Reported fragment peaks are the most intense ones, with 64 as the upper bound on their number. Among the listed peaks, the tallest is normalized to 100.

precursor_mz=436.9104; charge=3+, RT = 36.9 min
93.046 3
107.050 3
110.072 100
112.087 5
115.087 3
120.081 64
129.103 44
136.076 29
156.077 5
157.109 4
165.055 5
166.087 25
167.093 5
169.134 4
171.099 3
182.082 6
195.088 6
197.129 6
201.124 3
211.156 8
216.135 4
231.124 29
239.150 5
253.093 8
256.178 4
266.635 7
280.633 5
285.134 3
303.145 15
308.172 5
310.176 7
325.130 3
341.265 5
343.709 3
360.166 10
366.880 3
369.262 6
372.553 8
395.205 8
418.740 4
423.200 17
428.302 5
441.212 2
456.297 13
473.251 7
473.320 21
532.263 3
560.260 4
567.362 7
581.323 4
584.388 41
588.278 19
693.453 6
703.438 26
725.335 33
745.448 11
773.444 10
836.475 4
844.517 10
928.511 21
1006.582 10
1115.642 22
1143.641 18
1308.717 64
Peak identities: 110.072 (imm H) | 120.081 (imm F) | 1308.717 (p) | 584.388 (b5) | 725.335 (y6) | 703.438 (b6-H2O) | 166.087 (y1) | 1115.642 (a10) | 588.278 (y5) | 1143.641 (b10) | 423.200 (int HDLG) | 303.145 (y2) | 456.297 (b4) | 360.166 (y3) | 1006.582 (b9) | 253.093 (int HD) | 473.251 (y4) | 567.362 (b5-NH3) | 369.262 (b3) | 195.088 (int GH) | 308.172 (int LGH) | 112.087 (imm R-NH3) | 341.265 (a3) | 428.302 (a4) | 239.150 (b2-NH3) | 167.093 (int GH-CO) | 216.135 (int SK) | 418.740 (b7²⁺) | 836.475 (b7) | 256.178 (b2) | 201.124 (int IS) | 285.134 (y2-H2O)
ID: RVISKHDLGHF
Probability: 0.99
Calculated mass: 1307.7099 Da; Precursor mass error: -0.4 ppm; Intensity explained: 66%; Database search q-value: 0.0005; Precursor neutral mass: 1307.709 Da

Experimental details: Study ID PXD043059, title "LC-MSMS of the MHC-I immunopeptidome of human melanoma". organism=Homo sapiens. Undigested sample; no protease applied. For these measurements the instrument was orbitrap.